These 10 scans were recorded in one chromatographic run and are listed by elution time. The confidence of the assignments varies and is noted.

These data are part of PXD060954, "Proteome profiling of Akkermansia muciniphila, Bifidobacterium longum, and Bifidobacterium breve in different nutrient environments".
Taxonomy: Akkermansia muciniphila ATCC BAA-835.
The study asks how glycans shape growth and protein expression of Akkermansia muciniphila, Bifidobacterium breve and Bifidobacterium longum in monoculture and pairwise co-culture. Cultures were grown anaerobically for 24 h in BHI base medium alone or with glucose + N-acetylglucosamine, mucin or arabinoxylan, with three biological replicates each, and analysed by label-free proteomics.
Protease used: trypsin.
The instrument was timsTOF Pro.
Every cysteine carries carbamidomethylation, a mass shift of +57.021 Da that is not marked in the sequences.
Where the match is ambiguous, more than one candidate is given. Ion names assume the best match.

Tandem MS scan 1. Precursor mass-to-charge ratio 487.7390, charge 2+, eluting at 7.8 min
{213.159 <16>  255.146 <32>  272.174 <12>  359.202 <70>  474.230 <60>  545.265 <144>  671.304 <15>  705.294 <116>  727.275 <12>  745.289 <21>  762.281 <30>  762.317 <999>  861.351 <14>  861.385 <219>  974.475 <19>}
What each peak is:
213.159	b2
255.146	y2-NH3
272.174	y2
359.202	y3
474.230	y4
545.265	y5
705.294	y6
745.289	y7-NH3
762.317	y7
861.385	y8
974.475	precursor
Candidates, best first: {"IVGCADSPR": "99%"}
Calculated mass: 973.4651 Da; Matched intensity: 96%; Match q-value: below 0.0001

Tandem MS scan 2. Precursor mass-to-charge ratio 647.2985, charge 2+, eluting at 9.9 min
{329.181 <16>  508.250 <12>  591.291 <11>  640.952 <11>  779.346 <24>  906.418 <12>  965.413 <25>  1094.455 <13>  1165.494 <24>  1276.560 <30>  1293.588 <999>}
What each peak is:
329.181	b3
591.291	y5
779.346	y7
965.413	y9
1094.455	y10
1165.494	y11
1293.588	precursor
Candidates, best first: {"KAEGEGMEMVGR": "90%"}
Calculated mass: 1292.5853 Da; Matched intensity: 94%; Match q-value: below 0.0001

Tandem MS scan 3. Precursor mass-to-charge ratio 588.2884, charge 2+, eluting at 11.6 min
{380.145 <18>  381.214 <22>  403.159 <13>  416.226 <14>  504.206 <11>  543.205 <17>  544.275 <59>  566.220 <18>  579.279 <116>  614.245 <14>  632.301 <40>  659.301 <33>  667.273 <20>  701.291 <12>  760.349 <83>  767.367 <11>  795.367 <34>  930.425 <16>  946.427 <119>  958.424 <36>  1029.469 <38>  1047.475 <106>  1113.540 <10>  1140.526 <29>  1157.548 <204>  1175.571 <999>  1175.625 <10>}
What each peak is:
380.145	TDY internal
381.214	y3
403.159	WTD internal
416.226	b3
504.206	TWTD internal
543.205	TDYY internal
544.275	y4
566.220	WTDY internal
579.279	precursor-H2O²⁺
632.301	b5
659.301	y5
760.349	y6
767.367	a6
795.367	b6
946.427	y7
958.424	b7
1029.469	b8
1047.475	y8
1175.571	precursor
Candidates, best first: {"KTWTDYYAK": "99%"}
Calculated mass: 1174.5659 Da; Matched intensity: 85%; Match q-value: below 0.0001

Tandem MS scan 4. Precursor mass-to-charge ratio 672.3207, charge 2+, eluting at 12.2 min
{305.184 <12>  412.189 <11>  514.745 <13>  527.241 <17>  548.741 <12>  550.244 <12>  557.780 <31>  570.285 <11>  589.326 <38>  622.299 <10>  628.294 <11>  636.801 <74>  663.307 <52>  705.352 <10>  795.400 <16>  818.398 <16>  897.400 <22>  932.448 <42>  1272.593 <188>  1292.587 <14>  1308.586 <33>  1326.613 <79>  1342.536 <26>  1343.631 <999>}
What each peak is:
305.184	y3
589.326	y6
628.294	y12-NH3²⁺
636.801	y12²⁺
663.307	precursor-H2O²⁺
818.398	y8
932.448	y9
1272.593	y12
1343.631	precursor
Candidates, best first: {"APGWNNDGLNGTK": "90%"}
Calculated mass: 1342.6266 Da; Matched intensity: 82%; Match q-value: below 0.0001

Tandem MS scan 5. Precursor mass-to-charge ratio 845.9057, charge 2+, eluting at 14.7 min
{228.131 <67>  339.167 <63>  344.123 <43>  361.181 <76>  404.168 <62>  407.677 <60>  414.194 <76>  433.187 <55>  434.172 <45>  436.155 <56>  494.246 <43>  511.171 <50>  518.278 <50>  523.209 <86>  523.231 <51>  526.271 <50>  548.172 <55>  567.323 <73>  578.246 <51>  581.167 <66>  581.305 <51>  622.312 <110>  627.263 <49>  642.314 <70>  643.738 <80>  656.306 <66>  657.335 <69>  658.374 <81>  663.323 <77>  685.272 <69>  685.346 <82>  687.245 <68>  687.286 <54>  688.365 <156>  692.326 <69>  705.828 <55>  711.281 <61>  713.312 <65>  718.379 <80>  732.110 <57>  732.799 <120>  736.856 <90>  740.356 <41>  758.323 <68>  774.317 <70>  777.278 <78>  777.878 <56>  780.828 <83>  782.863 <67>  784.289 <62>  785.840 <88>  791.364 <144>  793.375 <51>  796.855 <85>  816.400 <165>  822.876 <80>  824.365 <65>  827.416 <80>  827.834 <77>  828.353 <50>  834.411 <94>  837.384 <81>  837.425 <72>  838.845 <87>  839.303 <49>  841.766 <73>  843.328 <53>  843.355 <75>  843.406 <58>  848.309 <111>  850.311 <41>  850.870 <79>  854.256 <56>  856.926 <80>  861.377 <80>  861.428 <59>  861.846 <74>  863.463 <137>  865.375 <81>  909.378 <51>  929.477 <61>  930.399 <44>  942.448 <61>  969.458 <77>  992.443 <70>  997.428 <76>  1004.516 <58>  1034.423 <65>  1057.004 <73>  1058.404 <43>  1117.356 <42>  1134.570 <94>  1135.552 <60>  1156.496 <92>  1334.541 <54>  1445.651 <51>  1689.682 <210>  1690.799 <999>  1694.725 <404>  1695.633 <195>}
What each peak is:
361.181	y3
494.246	y9-NH3²⁺
622.312	y11-H2O²⁺
687.286	b6
736.856	y13-H2O²⁺
758.323	b7
837.384	precursor-NH3²⁺
1004.516	y9
1690.799	precursor
Candidates, best first: {"EAQTQEAM(ox)QLLAEGR": "60%", "another sequence or form": "40%"}

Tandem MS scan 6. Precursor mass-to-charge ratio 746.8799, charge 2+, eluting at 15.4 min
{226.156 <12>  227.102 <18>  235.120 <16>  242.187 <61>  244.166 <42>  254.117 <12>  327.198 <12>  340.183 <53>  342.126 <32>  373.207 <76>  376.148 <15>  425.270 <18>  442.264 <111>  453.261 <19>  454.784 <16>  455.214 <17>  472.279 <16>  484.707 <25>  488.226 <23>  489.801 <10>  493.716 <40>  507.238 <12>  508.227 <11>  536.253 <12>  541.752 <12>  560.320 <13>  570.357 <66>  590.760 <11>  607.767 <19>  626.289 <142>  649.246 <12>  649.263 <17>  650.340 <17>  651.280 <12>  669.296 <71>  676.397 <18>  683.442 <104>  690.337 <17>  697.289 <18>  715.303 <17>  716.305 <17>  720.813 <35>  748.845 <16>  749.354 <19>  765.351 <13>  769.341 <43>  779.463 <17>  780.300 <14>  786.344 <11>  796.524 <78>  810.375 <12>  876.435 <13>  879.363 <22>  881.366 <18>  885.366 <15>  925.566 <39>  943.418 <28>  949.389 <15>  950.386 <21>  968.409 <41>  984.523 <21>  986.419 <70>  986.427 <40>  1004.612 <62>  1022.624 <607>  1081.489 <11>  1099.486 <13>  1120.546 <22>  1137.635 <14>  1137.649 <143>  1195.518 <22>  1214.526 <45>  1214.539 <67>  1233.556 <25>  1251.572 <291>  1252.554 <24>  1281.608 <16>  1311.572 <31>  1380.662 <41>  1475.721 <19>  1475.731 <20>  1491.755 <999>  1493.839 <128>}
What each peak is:
242.187	b2
373.207	y3
472.279	y4
626.289	y10²⁺
690.337	y11²⁺
876.435	y7
1120.546	b9
1233.556	y10-H2O
1251.572	y10
Candidates, best first: {"LKPDYICMVPEK": "90%"}
Calculated mass: 1491.7466 Da; Matched intensity: 15%; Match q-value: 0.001

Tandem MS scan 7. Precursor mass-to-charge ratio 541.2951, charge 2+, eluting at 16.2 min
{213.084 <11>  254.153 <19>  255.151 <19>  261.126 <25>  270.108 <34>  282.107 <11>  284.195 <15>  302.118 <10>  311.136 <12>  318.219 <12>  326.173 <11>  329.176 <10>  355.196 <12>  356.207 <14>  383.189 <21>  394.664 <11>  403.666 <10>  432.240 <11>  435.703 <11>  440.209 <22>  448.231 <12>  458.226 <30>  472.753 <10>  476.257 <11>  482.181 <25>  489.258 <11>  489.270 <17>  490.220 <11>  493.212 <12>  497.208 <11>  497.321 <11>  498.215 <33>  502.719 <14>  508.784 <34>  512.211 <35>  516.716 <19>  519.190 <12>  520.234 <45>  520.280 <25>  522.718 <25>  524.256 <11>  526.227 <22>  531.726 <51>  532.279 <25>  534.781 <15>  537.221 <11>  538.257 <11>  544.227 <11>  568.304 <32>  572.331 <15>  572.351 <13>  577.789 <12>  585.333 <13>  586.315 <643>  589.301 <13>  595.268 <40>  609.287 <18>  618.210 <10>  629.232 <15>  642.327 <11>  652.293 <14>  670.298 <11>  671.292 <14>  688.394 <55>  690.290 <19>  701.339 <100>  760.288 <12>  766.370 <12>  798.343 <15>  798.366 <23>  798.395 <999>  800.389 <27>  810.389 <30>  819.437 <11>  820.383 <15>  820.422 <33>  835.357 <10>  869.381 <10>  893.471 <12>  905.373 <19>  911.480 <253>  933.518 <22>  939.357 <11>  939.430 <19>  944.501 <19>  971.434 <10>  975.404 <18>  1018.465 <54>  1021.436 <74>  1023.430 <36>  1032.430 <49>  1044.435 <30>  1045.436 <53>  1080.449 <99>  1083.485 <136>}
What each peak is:
213.084	PD internal
270.108	DPG internal
284.195	b3
383.189	PGDL internal
432.240	y4
440.209	PGDLG internal
489.270	y5
532.279	precursor-H2O²⁺
568.304	y6-H2O
586.315	y6
595.268	PDPGDL internal
701.339	y7
798.395	y8
893.471	y9-H2O
911.480	y9
Candidates, best first: {"AVLPDPGDLGK": "99%"}
Calculated mass: 1080.5815 Da; Matched intensity: 56%; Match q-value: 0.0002

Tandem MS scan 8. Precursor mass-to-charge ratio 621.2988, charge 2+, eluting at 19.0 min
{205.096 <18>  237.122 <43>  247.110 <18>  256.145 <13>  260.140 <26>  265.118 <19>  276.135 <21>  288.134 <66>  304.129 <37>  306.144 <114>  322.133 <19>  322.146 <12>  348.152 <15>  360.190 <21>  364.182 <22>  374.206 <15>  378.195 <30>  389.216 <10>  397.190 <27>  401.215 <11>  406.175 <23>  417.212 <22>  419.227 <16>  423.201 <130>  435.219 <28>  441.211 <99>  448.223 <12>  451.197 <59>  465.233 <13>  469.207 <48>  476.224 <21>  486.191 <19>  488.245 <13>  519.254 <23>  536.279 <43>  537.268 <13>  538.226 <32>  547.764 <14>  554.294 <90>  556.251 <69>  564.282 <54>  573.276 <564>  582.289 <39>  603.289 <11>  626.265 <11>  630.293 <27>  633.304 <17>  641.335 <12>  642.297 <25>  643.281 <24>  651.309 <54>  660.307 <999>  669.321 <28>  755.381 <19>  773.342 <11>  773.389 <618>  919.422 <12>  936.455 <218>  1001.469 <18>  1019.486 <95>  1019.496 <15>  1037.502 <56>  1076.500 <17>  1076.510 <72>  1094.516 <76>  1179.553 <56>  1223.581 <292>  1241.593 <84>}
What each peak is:
205.096	b2
237.122	TY-CO internal
265.118	TY internal
288.134	b3-H2O
306.144	b3
322.146	y5-NH3²⁺
378.195	y6-H2O²⁺
435.219	GTYL internal
441.211	a4
451.197	b4-H2O
465.233	TYLS internal
469.207	b4
476.224	y3
519.254	y8²⁺
547.764	y9²⁺
554.294	a5
556.251	y4-NH3
564.282	b5-H2O
573.276	y4
582.289	b5
642.297	y5-H2O
643.281	y5-NH3
651.309	b6-H2O
660.307	y5
669.321	b6
755.381	y6-H2O
773.389	y6
919.422	y7-NH3
936.455	y7
1019.496	y8-H2O
1037.502	y8
1076.510	y9-H2O
1094.516	y9
1241.593	precursor
Candidates, best first: {"FGTYLSPWDR": "99%"}
Calculated mass: 1240.5877 Da; Matched intensity: 77%; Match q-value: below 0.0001

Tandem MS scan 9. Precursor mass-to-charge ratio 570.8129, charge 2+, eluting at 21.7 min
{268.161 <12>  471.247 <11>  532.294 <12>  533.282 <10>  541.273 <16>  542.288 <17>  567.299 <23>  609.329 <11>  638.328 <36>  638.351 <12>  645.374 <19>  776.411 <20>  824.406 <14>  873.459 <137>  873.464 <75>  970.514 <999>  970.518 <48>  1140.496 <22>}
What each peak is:
268.161	b3
532.294	y4
645.374	y5
776.411	y6
873.464	y7
970.518	y8
Candidates, best first: {"GLPPMLQAWK": "90%"}
Calculated mass: 1139.6161 Da; Matched intensity: 12%; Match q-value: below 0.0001

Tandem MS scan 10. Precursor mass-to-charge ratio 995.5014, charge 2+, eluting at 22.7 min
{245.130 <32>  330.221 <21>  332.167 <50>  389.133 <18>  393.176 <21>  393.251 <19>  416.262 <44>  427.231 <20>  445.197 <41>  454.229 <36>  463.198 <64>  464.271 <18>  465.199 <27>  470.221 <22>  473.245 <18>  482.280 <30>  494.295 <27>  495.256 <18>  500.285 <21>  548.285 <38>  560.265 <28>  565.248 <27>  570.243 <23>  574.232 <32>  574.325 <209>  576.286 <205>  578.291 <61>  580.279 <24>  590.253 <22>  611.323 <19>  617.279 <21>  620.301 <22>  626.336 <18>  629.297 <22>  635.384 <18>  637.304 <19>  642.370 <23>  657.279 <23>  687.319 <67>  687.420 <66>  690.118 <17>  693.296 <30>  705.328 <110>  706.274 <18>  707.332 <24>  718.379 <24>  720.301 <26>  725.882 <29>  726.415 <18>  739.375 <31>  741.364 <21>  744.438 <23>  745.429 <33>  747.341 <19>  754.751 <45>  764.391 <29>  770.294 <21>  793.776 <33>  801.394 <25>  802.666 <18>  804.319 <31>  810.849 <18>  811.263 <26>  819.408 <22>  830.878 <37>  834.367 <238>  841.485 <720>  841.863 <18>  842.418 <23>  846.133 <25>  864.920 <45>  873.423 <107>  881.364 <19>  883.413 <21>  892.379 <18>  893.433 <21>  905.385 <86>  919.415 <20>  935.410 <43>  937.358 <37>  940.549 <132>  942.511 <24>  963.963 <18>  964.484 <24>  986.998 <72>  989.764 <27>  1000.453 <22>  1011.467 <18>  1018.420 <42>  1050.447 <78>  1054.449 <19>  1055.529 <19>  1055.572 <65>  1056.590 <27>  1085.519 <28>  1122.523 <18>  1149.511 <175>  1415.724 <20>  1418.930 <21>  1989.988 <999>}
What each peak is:
245.130	b2
332.167	b3
416.262	y3
445.197	b4-H2O
463.198	b4
500.285	y4-NH3
574.325	y5
576.286	b5
687.319	b6-H2O
687.420	y6
705.328	b6
726.415	y7-H2O
744.438	y7
764.391	y14²⁺
834.367	b7
841.485	y8
864.920	y16-NH3²⁺
873.423	y16²⁺
935.410	b8
940.549	y9
986.998	precursor-NH3²⁺
1050.447	b9
1055.572	y10
1149.511	b10
1989.988	precursor
Candidates, best first: {"MLSMLEETDVPGLGTQLR": "99%"}
Calculated mass: 1988.9911 Da; Matched intensity: 66%; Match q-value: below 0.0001